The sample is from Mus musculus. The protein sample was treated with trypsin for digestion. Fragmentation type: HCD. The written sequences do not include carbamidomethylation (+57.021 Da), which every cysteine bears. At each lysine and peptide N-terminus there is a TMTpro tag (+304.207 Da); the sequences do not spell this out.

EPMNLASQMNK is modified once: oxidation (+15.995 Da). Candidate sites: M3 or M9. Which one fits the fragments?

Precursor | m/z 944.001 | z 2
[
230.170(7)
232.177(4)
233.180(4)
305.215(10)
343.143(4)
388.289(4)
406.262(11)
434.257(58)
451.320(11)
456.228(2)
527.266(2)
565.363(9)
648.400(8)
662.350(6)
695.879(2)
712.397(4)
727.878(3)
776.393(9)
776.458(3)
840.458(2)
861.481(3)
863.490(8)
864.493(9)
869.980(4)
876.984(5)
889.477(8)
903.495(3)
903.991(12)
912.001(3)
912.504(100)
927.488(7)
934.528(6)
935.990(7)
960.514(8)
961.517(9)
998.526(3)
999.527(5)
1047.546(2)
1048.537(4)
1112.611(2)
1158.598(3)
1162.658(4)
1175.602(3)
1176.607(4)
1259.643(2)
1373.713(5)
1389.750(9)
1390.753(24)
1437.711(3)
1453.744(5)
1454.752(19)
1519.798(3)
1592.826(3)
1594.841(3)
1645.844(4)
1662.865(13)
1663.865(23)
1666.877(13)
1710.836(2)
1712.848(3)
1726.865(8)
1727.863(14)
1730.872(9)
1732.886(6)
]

The site turns out to be M9: EPMNLASQM[Oxidation]NK. b4 at 776.393, b5 at 889.477 and b6 at 960.514: consistent with M9, not with M3.

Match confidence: firm
Peak identities: 451.320 (y1), 565.363 (y2), 712.397 (y3), 840.458 (y4), 927.488 (y5), 998.526 (y6), 1453.744 (y10), 434.257 (b1), 662.350 (b3), 776.393 (b4), 889.477 (b5), 960.514 (b6), 1047.546 (b7), 1175.602 (b8), 648.400 (y3-CH4SO), 776.458 (y4-CH4SO), 863.490 (y5-CH4SO), 934.528 (y6-CH4SO), 1389.750 (y10-CH4SO), 406.262 (a1), 861.481 (a5), 912.001 (parent-CH4SO 2+), 343.143 (PMN internal), 456.228 (PMNL internal), 527.266 (PMNLA internal), 305.215 (intact tag), 864.493 (y5-CH4SO M+1), 961.517 (b6 M+1), 1176.607 (b8 M+1)